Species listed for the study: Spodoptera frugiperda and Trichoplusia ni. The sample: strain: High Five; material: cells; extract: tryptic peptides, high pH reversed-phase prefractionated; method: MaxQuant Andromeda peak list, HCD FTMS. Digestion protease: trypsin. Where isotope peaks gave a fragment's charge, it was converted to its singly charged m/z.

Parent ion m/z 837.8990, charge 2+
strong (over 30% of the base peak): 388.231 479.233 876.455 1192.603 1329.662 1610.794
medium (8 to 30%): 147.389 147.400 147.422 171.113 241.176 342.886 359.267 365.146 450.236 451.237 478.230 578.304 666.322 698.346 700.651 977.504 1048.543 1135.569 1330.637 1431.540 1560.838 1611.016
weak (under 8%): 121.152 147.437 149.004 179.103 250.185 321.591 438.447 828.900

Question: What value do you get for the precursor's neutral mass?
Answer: Evaluating 2 × (m/z − 1.00728) gives 1673.783 Da.

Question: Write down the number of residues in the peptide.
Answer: Number of residues: 16.

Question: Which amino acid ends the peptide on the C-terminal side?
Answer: That is arginine (R).

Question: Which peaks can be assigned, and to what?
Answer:
388.231,y4
666.322,y6 +YD
876.455,y8 +PI
977.504,y9 +T
1048.543,y10 +A
1135.569,y11 +S
1192.603,y12 +G
1329.662,y13 +H
171.113,a2
828.900,prec-H2O++

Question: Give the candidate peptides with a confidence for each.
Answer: {"TPM[+15.9949]HGSATPIYDVGGR": 0.99}

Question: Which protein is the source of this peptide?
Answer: Transcription elongation factor SPT5 (LOC118273716, A0A2H1V6P2, Spodoptera frugiperda), residues 843 to 858 (other genes whose proteins hold it: 1).